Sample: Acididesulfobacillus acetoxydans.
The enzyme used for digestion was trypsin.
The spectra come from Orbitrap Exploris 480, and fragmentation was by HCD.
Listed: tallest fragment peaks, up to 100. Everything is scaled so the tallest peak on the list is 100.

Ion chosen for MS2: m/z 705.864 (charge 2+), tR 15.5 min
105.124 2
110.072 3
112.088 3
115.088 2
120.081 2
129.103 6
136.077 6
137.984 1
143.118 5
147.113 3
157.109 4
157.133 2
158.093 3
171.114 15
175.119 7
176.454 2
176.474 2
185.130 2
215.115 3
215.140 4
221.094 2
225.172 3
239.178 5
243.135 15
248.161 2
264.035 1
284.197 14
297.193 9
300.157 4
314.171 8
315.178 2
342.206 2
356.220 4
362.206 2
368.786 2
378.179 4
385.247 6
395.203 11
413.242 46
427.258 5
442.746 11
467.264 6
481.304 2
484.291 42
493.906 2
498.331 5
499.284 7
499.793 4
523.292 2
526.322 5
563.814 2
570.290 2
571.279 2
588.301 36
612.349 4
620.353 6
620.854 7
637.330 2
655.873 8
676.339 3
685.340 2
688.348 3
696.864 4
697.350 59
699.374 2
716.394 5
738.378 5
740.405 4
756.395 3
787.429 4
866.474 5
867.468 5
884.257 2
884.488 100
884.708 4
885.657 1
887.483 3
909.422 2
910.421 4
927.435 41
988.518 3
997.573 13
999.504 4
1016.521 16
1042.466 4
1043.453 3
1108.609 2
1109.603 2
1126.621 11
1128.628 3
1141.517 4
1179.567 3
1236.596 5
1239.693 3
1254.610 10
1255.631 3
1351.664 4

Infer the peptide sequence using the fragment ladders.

With a charge of 2+, the precursor at m/z 705.864 amounts to 1409.713 Da as a neutral molecule.

From the C-terminus, the y series, with water plus one proton (19.018) as its origin:
y1 175.119: +156.101 = R
y3 395.203: +220.084 = a gap (could be G + Y, in either order)
y(n) 927.435: +532.232 = a stretch that the mass alone does not identify
y(n) 1042.466: +115.031 = D
y(n) 1141.517: +99.051 = V
y(n) 1254.610: +113.093 = L/I
Step from the final y ion to the whole peptide (MH+): 156.11 = R

Reading from the N-terminal end, the b series starts at a proton (1.007):
b(n) 484.291: +483.284 = a stretch that the mass alone does not identify
b(n) 612.349: +128.058 = Q
b(n) 740.405: +128.056 = Q
b(n) 887.483: +147.078 = F
b(n) 1016.521: +129.038 = E
b(n) 1179.567: +163.046 = Y
b(n) 1236.596: +57.029 = G
Between the last b ion and the whole peptide (MH+ - H2O): 156.11 = R

Record: peptide RIVDQQFEYGR, matched; mass 1409.705 Da, calculated. Telling L from I takes more than these masses.

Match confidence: very strong
Annotated peaks: immonium R-17 (112.088) | immonium F (120.081) | immonium Y (136.077) | y1-18 (157.109) | y1-17 (158.093) | y1 (175.119) | y2-17 (215.115) | y3-17 (378.179) | y3 (395.203) | b4-17 (467.264) | b4 (484.291) | b5 (612.349) | prec-18^2+ (696.864) | prec-17^2+ (697.350) | b6 (740.405) | b7 (887.483) | y7-18 (909.422) | y7-17 (910.421) | y7 (927.435) | a8 (988.518) | b8-17 (999.504) | b8 (1016.521) | y8 (1042.466) | y9 (1141.517) | b9 (1179.567) | b10 (1236.596) | y10 (1254.610)
Probable second peptide in the scan: VAIEIPAKPENTK, charge 2, m/z 705.41; its peaks: y1 (147.113) | b2 (171.114) | y2 (248.161) | b3 (284.197) | y3 (362.206) | b4 (413.242) | b5 (526.322) | y5 (588.301) | y6 (716.394) | y7 (787.429) | y8 (884.488) | y9 (997.573) | y11 (1239.693)